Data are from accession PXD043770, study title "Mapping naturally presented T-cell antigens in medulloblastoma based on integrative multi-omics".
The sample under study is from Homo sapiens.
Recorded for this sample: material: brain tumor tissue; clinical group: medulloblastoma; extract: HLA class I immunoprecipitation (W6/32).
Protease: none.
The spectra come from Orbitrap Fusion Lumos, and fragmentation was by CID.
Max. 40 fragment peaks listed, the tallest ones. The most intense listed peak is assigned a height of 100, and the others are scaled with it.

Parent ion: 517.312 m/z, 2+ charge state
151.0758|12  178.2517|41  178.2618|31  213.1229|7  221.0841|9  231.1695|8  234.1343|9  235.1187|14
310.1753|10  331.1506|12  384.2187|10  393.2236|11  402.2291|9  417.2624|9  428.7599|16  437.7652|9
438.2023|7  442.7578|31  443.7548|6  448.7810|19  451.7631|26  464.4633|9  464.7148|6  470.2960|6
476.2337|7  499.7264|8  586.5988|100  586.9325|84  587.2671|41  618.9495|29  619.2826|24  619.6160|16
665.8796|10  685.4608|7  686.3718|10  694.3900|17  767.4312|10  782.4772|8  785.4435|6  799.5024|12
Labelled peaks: {"231.1695": "y2+ +VL", "685.4608": "y6+", "799.5024": "y7+ +N", "448.7810": "y8++ +P", "235.1187": "b2+ +HP", "402.2291": "b7++", "451.7631": "b8++ +V", "782.4772": "y7-NH3+", "331.1506": "b3-H2O+", "686.3718": "b6-H2O+", "785.4435": "b7-H2O+", "393.2236": "b7-H2O++", "442.7578": "b8-H2O++"}
Likeliest peptide: HPNVQKVVL
ID confidence: 99%
Runners-up: n/a
Monoisotopic mass: 1032.6080 Da; Bond coverage: 5 of 8; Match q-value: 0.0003; Source protein: Utrophin (UTRN, P46939); Position in protein: 2200-2208; Taxon: Homo sapiens; Measured neutral mass: 1032.609 Da; Order not fixed by the main ion series: V4-V7